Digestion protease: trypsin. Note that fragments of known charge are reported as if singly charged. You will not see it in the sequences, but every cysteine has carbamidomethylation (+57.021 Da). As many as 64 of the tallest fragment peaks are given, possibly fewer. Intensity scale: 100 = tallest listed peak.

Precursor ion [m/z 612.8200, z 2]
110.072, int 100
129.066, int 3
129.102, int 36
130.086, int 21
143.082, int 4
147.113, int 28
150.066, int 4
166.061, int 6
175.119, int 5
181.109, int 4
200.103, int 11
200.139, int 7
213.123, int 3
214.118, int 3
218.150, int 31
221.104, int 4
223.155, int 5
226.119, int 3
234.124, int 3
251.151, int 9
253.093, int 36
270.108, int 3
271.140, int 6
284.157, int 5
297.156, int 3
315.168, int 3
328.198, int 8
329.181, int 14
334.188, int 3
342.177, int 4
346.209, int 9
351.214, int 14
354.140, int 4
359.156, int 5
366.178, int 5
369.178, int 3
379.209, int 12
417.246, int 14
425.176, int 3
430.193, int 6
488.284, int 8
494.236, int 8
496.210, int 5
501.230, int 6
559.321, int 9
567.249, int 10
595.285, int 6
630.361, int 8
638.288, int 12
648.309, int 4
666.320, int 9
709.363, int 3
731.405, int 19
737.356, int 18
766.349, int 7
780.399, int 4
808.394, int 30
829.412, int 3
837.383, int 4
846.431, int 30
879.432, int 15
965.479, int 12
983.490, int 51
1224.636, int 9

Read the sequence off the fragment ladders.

Precursor m/z 612.8200, charge 2+, neutral mass 1223.625 Da.

y series (read from the C-terminus; start 19.018, water plus a proton):
y1 147.113: +128.095 = K
y2 218.150: +71.037 = A
y3 346.209: +128.059 = Q
y4 417.246: +71.037 = A
y5 488.284: +71.038 = A
y6 559.321: +71.037 = A
y7 630.361: +71.040 = A
y8 731.405: +101.044 = T
y9 846.431: +115.026 = D
y10 983.490: +137.059 = H
From the last y ion up to MH+: 241.14 = a gap, perhaps L/I + Q

Stepping through the b ions from the N-terminus, beginning from a proton (1.007):
b 129.066: +128.059 = a gap, perhaps Q, or A + G
b 379.209: +250.143 = a gap, perhaps H + L/I
b 494.236: +115.027 = D
b 595.285: +101.049 = T
b 666.320: +71.035 = A
b 737.356: +71.036 = A
b 808.394: +71.038 = A
b 879.432: +71.038 = A
The whole peptide (MH+ - H2O) lies 327.19 above the last b ion, matching unidentified residues

Joining the ladders at b 129.066 and y 983.490: 113.08 = L/I

Result: [gap 128.059]LHDTAAAAQAK, incomplete where a mass is shown. L is written for L/I.

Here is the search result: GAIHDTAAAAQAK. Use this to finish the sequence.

GA accounts for the 128.059 gap (calc. 128.059).
Calculated mass 1223.626 Da; observed 1223.625 Da.

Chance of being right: 0.99
Ions assigned: 147.113 y_1, 218.150 y_2, 346.209 y_3, 417.246 y_4, 488.284 y_5, 559.321 y_6, 630.361 y_7, 731.405 y_8, 846.431 y_9, 983.490 y_10, 129.066 b_2, 379.209 b_4, 494.236 b_5, 595.285 b_6, 666.320 b_7, 737.356 b_8, 369.178 b_8^2+, 808.394 b_9, 879.432 b_10, 129.102 y_1-H2O, 130.086 y_1-NH3, 200.139 y_2-H2O, 328.198 y_3-H2O, 329.181 y_3-NH3, 829.412 y_9-NH3, 965.479 y_10-H2O, 648.309 b_7-H2O, 351.214 a_4, 709.363 a_8, 780.399 a_9, 1224.636 parent, 143.082 AA internal, 200.103 AQ internal, 214.118 AAA internal, 223.155 IH-CO internal, 251.151 IH internal, 253.093 HD internal, 271.140 AAQ internal, 315.168 TAAA internal, 342.177 AAAQ internal, 354.140 HDT internal, 359.156 DTAA internal, 366.178 IHD internal, 425.176 HDTA internal, 110.072 immonium H